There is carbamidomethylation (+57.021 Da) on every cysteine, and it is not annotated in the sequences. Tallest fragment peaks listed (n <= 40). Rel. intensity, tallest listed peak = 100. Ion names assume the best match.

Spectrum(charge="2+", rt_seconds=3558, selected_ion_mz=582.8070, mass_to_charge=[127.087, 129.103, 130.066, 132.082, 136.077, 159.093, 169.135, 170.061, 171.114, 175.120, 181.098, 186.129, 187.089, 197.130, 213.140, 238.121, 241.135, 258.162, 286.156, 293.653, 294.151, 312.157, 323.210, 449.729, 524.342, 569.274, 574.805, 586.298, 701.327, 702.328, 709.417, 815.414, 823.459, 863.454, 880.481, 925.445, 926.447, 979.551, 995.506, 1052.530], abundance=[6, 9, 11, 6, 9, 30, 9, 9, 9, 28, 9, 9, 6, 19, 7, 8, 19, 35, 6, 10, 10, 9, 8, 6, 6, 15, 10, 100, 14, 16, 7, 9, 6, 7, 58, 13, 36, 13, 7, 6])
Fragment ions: 175.120 [y1 +R], 586.298 [y5], 293.653 [y5^2], 701.327 [y6 +D], 171.114 [b2 +LG], 286.156 [y2-18], 569.274 [y5-17], 238.121 [int. GPT[Dehydrated]], 312.157 [int. T[Dehydrated]LD]
Candidate peptides:
1. LGPT[Dehydrated]LDPANER, 35%
2. another sequence or form, 65%

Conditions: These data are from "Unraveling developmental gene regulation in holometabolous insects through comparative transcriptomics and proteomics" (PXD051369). Sample from Bombyx mori. The sample: material: whole animal; time: egg, freshly laid (white); stage: egg. Enzyme used for proteolysis: trypsin. The fragmentation method was HCD, and the measurements were made on Orbitrap Exploris 480.